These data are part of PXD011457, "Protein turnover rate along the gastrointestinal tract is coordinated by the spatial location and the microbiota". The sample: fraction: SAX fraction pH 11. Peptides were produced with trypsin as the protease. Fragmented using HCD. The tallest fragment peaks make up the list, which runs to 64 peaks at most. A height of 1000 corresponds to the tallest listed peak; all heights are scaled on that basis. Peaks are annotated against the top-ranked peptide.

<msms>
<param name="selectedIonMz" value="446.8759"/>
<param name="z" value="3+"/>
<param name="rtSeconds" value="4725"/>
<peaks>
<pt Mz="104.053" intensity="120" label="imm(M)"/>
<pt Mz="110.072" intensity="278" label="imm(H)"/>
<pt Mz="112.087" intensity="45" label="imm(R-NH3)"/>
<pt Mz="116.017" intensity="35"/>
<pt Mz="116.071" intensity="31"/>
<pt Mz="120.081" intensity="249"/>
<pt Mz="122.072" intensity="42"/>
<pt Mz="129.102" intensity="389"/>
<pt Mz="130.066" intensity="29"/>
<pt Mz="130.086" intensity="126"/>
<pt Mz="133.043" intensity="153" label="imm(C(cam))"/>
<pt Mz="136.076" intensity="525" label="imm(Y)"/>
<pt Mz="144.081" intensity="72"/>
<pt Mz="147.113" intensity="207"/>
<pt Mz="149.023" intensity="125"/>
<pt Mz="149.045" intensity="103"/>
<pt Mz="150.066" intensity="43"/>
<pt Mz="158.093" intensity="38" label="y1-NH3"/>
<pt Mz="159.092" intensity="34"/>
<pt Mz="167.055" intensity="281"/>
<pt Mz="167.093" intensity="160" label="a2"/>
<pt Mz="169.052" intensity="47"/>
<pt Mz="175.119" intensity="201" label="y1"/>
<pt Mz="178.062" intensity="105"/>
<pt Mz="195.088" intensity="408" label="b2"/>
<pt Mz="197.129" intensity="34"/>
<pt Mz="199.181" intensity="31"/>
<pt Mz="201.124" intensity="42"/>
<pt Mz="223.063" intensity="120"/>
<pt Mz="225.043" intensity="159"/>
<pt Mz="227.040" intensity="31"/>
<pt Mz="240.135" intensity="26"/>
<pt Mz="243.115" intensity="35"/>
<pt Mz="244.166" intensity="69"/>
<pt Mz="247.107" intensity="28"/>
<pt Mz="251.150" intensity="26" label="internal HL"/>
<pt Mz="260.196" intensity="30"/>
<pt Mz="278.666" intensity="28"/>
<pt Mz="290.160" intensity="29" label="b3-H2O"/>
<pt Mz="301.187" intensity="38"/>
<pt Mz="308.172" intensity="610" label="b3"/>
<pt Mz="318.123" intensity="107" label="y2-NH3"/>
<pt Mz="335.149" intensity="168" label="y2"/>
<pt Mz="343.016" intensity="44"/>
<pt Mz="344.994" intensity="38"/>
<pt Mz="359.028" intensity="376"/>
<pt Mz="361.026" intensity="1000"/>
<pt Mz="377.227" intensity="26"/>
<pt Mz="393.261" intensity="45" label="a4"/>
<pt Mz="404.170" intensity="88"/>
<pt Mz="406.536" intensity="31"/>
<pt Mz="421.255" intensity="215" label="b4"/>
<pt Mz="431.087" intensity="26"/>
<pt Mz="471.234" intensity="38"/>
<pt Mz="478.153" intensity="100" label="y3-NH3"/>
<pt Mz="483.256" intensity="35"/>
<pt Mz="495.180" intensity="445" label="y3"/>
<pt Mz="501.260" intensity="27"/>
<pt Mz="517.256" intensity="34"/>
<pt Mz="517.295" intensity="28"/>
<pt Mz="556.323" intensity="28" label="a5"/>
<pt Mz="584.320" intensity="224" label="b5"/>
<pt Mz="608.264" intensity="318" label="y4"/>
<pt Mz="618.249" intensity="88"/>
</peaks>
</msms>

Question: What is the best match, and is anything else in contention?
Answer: GHLLYM(+15.99)LC(+57.02)C(+57.02)R
P(correct): 0.99